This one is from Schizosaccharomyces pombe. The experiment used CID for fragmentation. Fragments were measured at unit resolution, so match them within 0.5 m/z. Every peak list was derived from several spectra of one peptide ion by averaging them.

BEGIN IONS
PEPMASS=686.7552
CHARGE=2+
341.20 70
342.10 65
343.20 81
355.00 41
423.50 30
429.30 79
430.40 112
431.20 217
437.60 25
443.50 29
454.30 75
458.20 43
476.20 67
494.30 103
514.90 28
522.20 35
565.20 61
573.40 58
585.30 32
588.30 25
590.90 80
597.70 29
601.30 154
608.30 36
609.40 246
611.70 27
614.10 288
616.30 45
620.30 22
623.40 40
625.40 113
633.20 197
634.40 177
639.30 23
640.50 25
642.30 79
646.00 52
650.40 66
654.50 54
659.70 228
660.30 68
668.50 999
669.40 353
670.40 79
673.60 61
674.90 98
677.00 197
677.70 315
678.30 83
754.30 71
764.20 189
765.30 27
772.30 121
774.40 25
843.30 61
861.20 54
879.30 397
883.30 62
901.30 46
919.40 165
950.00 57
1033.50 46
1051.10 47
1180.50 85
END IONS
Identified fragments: 454.30 = y4, 476.20 = b5-H2O, 494.30 = b5, 601.30 = y5, 609.40 = b6, 677.70 = p-H2O(2+), 754.30 = b7-H2O, 764.20 = y6, 765.30 = y6 isotope, 772.30 = b7, 879.30 = y7, 901.30 = b8-H2O, 919.40 = b8, 1180.50 = b10
Best match: FSSTADYM[+15.9949]NM[+15.9949]SS [near certain, 99%]
Mods: oxidation on M8 and oxidation on M10; Molecular formula: C55H81N13O24S2; Monoisotopic mass: 1371.4959 Da; Share of listed intensity explained: 30%; Bonds covered: 5 of 11; Taxon: Schizosaccharomyces pombe; Order not shown by the fragments: F1-A5, N9-M10